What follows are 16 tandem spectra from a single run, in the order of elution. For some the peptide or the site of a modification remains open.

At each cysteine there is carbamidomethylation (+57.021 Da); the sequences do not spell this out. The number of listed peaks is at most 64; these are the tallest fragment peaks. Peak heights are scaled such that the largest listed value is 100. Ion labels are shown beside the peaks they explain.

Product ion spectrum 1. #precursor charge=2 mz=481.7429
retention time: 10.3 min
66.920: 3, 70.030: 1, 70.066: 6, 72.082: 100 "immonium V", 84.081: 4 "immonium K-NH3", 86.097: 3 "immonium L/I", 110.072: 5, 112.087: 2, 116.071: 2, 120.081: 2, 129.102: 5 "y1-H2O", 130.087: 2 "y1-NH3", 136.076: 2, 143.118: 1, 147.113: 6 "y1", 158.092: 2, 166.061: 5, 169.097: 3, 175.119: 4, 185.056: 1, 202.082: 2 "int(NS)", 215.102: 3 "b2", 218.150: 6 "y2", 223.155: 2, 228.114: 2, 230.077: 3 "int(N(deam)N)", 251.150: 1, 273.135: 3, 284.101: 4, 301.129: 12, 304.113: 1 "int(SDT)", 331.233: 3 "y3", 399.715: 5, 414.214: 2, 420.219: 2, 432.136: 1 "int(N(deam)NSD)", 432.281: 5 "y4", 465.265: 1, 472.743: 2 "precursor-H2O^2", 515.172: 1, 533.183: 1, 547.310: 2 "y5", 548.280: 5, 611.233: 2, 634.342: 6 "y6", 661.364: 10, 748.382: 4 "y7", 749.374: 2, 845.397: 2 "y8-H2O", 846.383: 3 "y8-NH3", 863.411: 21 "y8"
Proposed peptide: VN(deam)NSDTLAK (near certain)

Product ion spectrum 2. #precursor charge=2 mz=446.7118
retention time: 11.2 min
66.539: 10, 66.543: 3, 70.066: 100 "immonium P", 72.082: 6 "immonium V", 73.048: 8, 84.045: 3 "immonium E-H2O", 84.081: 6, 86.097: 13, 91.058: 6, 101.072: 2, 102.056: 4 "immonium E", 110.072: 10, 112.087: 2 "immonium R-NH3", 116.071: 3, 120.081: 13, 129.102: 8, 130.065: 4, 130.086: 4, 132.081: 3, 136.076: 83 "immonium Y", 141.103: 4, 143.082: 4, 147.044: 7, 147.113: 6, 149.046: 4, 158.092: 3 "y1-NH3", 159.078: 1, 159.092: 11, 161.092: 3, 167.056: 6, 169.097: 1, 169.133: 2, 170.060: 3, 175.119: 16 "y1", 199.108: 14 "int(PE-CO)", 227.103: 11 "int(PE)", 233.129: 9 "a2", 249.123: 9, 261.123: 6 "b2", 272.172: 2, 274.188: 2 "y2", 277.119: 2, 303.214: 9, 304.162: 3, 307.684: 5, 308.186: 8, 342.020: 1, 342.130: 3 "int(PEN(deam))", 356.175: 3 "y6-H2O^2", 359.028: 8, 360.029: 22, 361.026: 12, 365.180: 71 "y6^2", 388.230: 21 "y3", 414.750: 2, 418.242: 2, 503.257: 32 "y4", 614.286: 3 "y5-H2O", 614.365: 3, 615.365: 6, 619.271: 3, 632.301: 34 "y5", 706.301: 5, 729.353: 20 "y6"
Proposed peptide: YPEN(deam)NVR (near certain)

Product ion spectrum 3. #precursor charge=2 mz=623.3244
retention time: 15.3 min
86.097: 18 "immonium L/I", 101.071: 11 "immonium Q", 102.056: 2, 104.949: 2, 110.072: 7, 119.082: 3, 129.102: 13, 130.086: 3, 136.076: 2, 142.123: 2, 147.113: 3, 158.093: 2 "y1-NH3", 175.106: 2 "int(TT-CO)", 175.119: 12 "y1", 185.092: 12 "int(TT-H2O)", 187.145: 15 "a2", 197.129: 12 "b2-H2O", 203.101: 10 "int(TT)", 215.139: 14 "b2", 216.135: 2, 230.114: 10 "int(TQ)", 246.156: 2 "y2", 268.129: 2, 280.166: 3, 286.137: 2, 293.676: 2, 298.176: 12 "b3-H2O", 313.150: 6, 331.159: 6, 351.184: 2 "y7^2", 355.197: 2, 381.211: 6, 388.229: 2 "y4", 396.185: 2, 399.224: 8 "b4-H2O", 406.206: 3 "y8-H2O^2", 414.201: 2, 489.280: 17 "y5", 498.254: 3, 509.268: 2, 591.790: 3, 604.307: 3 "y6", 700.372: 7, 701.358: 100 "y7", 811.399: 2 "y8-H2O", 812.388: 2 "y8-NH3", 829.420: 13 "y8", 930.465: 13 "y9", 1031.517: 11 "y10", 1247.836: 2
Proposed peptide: LTTTQPN(deam)TAAAR (near certain)

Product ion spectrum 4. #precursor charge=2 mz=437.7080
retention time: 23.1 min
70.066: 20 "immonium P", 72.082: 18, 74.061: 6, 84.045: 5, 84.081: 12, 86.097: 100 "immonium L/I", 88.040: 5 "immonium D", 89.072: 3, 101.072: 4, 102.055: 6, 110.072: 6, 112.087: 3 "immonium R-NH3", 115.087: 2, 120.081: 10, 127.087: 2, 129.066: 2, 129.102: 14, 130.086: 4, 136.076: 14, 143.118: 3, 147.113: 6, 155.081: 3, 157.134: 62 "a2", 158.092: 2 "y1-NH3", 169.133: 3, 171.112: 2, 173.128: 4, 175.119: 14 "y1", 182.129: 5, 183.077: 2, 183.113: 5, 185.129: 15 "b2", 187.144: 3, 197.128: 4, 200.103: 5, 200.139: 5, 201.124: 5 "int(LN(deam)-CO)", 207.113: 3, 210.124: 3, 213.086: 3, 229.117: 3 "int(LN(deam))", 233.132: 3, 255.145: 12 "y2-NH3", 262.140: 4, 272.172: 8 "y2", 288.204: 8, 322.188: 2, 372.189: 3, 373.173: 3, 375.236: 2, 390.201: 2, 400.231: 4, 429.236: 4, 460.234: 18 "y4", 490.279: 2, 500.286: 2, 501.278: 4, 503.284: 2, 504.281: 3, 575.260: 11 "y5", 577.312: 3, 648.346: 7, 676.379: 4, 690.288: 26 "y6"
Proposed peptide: ALN(deam)DGMPR (near certain)

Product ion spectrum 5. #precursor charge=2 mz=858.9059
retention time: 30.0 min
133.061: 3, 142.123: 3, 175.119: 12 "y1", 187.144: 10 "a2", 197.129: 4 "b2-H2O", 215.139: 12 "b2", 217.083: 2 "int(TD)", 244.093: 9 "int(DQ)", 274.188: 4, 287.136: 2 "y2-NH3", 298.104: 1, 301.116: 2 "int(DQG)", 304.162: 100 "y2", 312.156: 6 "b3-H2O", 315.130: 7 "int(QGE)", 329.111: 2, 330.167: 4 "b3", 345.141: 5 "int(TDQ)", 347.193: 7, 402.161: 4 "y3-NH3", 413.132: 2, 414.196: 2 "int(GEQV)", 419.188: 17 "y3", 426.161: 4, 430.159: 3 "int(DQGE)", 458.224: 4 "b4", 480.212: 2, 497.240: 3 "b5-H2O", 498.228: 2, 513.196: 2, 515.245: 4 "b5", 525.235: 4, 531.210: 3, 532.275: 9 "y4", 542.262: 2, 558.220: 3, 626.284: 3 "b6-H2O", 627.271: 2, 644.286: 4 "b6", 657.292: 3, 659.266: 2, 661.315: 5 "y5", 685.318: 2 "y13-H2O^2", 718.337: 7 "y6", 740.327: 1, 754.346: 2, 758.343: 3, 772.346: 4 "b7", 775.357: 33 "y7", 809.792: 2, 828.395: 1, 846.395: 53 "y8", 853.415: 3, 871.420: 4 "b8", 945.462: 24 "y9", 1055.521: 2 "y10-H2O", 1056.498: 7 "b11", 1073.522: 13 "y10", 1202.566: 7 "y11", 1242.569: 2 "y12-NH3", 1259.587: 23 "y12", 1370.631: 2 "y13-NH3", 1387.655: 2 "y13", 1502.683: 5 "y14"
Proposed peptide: LTDQGEQVAGGELN(deam)ER (near certain)

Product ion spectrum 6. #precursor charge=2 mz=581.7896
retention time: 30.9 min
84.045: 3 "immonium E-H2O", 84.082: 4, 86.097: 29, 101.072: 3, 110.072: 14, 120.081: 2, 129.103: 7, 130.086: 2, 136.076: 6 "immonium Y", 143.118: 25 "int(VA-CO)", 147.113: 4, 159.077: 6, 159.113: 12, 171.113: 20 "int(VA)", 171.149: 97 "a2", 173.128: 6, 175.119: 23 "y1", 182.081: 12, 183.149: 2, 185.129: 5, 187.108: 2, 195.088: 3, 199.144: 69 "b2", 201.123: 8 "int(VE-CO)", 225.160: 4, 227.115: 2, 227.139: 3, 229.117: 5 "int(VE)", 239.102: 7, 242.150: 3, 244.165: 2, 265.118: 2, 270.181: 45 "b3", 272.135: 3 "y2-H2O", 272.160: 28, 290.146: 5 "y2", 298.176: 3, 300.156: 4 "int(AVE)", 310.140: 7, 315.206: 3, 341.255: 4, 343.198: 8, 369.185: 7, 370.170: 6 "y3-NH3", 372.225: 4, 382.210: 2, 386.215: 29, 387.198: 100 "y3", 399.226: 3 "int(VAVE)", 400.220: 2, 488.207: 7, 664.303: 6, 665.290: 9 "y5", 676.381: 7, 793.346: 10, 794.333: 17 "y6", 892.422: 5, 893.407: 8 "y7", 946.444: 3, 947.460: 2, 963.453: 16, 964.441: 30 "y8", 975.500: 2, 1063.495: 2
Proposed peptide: VVAVEYDPN(deam)R (near certain)

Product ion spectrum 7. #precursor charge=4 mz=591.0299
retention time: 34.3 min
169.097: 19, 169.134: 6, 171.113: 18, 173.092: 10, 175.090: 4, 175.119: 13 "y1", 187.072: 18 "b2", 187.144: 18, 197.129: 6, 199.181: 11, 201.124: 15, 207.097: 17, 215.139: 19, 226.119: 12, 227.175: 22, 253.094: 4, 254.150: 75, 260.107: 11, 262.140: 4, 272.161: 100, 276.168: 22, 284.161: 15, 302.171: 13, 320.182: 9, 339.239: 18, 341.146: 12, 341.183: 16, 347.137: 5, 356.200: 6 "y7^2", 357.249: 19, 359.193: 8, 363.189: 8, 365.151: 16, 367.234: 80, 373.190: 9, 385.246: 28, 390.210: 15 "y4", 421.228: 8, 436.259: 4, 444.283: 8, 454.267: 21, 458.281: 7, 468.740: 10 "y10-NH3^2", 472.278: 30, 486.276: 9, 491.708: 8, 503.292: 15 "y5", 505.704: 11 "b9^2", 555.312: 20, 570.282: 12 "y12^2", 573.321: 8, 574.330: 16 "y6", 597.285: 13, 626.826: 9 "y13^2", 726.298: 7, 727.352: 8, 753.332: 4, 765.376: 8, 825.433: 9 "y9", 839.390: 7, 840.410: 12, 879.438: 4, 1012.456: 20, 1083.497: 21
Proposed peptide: DAEDAHAYHVIAN(deam)QGGHAIGTGR (likely); else DAEDAHAYHVIANQ(deam)GGHAIGTGR (long shot)

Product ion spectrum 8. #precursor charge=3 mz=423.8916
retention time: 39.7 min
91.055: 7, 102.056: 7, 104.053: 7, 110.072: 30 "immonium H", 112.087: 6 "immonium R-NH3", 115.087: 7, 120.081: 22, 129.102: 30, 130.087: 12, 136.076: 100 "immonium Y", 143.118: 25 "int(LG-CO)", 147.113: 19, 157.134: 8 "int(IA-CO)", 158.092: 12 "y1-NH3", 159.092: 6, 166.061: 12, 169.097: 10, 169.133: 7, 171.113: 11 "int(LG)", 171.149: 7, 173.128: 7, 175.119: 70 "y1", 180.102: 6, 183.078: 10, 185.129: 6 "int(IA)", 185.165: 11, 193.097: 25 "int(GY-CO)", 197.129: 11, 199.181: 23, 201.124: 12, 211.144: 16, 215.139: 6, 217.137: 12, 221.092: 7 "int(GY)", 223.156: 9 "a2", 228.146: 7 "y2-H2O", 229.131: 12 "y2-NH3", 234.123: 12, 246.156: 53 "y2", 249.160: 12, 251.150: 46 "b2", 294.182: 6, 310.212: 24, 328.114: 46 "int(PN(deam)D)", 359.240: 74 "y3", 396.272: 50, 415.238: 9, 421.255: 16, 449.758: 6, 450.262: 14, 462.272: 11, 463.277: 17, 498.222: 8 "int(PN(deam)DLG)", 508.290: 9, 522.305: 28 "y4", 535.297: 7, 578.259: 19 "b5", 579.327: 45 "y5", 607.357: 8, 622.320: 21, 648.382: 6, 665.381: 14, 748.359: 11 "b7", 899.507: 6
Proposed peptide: LHPN(deam)DLGYIAR (very likely)

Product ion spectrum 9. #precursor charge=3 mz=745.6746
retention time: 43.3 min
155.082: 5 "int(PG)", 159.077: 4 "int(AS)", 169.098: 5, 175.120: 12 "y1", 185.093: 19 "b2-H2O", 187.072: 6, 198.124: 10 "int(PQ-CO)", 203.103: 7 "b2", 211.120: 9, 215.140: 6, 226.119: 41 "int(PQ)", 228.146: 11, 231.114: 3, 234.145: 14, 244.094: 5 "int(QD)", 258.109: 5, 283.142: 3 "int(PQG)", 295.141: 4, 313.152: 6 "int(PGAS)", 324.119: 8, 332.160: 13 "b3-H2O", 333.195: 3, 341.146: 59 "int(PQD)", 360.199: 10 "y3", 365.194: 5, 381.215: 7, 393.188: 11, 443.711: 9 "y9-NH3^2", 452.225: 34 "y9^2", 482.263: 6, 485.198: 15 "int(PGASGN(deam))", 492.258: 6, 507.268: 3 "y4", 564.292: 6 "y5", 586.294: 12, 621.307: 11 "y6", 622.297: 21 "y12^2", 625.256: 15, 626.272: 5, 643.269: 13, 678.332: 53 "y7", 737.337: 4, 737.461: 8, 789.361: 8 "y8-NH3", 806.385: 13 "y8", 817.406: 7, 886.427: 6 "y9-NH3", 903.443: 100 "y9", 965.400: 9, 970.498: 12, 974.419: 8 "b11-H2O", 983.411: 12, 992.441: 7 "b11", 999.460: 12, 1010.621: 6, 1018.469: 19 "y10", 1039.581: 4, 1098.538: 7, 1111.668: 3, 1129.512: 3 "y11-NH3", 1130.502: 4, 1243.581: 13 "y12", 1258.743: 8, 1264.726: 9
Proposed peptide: TTFPGASGN(deam)GTPQDPQGGGFGQR (very likely)

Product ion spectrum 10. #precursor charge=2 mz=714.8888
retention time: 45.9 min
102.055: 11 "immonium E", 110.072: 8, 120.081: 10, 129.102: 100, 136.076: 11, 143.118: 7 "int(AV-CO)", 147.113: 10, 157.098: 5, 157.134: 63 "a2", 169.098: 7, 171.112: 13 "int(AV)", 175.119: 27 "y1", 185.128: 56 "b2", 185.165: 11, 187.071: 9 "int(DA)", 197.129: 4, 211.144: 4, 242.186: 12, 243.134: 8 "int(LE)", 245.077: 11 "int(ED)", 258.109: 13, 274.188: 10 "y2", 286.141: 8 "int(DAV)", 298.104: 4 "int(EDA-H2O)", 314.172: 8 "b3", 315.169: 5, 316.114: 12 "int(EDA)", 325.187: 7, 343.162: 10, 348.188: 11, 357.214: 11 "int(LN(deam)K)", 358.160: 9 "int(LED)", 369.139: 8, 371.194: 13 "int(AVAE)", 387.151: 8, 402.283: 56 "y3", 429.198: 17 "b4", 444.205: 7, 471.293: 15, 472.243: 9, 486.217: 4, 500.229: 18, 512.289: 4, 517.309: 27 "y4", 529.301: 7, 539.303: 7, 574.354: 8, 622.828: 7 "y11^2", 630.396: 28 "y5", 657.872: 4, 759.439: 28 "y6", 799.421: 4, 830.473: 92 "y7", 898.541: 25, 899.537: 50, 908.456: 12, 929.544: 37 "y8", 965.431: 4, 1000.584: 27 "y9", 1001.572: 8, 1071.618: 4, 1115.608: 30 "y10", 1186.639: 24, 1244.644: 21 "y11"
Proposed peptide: ALEDAVAELN(deam)KVR (toss-up); else ALEDAVAEIN(deam)KVR (toss-up)

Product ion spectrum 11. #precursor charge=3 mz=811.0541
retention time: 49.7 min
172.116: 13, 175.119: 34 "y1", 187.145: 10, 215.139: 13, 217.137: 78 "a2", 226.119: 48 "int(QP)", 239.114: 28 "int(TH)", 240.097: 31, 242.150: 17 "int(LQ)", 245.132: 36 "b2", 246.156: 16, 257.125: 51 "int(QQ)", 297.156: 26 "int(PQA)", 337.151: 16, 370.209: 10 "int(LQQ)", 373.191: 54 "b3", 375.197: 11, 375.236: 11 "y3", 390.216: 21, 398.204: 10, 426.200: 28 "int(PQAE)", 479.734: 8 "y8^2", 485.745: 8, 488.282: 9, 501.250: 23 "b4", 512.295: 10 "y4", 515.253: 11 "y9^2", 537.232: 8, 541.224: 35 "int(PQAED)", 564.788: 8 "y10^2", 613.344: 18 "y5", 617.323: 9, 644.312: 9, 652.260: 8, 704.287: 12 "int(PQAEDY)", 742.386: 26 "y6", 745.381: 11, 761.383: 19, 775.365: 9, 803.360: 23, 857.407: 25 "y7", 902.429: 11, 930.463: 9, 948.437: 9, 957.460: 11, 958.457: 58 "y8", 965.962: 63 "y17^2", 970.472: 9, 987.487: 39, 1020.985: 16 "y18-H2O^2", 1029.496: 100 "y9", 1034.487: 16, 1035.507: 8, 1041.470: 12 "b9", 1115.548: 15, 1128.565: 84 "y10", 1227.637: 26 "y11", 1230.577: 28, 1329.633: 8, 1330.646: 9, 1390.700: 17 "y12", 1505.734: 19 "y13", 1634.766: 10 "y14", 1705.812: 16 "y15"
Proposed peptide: MLQQPQAEDYVVATN(deam)ETHTVR (near certain)

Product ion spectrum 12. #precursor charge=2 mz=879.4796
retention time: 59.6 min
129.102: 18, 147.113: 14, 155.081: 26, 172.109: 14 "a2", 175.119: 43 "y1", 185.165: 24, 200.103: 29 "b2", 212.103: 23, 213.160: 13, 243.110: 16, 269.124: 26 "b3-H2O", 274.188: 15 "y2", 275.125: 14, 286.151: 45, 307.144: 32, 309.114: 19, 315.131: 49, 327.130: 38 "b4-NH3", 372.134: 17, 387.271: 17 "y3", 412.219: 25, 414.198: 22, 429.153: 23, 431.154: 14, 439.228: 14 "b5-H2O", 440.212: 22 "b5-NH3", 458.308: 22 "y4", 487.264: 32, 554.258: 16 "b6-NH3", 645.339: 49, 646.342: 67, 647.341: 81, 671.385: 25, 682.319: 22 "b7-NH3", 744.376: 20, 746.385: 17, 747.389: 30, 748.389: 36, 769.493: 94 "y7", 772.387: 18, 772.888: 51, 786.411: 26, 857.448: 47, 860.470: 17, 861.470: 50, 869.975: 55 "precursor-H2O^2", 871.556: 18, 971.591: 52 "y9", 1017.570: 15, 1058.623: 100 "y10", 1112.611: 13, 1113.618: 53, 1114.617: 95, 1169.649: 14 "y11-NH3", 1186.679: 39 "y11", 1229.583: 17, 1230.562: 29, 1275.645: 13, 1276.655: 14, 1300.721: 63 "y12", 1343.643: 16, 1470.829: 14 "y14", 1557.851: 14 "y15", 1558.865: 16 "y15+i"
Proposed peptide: QASGLNQSTTPTLALVR with an M+1 precursor (near certain)

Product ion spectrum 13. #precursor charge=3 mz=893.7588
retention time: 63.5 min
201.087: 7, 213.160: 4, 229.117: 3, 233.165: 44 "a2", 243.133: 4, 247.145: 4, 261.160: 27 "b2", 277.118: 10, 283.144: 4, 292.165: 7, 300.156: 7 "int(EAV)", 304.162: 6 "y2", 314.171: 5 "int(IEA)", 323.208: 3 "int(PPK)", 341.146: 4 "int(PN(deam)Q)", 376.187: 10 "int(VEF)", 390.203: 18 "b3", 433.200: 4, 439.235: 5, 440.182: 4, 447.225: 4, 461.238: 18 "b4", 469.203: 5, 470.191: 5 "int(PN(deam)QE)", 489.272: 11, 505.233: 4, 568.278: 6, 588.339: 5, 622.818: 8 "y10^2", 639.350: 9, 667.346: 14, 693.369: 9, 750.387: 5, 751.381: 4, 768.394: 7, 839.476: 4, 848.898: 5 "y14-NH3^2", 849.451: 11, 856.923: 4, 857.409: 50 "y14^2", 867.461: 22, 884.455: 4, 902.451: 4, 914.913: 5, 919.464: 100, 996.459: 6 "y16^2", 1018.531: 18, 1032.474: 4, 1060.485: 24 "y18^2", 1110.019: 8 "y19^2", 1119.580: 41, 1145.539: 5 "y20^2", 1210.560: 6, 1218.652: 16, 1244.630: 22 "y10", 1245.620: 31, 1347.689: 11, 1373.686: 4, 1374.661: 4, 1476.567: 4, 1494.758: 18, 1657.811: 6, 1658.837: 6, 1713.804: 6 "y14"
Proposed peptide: FIEAVGAYDPN(deam)QEPPKVEFNEER (very likely)

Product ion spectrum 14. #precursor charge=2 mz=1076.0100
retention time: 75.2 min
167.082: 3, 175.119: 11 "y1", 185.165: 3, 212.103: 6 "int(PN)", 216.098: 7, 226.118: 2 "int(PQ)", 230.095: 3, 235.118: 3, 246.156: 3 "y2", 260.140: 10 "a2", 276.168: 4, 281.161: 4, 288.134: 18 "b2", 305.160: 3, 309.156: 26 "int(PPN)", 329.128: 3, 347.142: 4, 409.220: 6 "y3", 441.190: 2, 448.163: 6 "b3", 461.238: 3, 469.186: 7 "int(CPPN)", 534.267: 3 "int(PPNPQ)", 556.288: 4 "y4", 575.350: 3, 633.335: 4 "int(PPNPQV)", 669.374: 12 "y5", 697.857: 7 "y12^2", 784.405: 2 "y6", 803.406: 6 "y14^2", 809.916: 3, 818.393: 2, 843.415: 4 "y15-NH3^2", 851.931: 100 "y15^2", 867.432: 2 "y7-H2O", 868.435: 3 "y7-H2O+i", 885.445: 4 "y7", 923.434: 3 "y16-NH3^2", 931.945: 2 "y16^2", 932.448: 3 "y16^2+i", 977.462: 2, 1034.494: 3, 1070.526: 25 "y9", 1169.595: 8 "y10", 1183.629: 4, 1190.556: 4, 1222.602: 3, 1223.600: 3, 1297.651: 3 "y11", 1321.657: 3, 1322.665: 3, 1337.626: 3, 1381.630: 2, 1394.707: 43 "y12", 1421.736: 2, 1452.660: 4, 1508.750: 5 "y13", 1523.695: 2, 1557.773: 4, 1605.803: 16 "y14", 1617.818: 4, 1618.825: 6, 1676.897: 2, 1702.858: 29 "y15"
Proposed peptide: TWCPPNPQVGQTDLFYAR with an M+1 precursor (near certain)

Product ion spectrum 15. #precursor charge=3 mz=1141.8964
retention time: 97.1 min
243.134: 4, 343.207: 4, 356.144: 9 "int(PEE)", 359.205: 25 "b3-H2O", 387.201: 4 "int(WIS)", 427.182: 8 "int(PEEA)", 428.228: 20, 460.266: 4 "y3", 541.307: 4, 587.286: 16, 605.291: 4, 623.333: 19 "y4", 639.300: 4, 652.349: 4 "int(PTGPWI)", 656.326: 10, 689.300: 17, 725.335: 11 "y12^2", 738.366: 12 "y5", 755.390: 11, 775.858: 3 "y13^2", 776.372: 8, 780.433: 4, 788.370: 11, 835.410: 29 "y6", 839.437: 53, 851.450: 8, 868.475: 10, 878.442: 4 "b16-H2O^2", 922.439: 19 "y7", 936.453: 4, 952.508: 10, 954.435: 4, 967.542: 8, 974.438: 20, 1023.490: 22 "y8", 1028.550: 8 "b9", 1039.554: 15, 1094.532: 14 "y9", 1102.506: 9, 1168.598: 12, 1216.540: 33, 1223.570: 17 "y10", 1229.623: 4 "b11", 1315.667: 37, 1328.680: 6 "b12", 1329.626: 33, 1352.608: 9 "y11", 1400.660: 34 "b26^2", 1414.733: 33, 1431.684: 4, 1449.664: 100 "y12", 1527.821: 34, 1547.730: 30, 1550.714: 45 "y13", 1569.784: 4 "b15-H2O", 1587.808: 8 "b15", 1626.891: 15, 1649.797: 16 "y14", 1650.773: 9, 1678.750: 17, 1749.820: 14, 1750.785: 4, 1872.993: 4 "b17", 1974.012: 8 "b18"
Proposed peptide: FTKPTGPWISNVTGTWVTPEEATSPDYWVR with an M+1 precursor (near certain)

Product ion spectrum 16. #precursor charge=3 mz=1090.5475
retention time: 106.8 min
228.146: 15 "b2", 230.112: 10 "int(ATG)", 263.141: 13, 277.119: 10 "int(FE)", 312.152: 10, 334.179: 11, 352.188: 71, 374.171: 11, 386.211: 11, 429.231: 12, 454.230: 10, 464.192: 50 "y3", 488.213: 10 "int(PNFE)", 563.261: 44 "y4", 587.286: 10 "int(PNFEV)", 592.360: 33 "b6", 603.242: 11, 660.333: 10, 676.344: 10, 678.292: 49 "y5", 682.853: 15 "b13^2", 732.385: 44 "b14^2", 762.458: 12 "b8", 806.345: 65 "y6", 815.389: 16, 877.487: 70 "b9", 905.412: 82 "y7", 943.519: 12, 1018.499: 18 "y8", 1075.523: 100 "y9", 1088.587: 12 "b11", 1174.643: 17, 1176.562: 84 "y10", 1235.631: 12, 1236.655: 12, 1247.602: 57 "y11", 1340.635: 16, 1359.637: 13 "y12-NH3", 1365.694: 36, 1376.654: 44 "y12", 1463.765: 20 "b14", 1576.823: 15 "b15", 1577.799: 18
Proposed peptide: RAPPAVGIDPNFEVLDSLEATGLVQDVCER with an M+2 precursor (near certain)

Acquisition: The biological source of the sample is Myxococcus xanthus DK 1622. Recorded for this sample: strain: DK1622 derivative. The protease used was trypsin. Run on Q Exactive.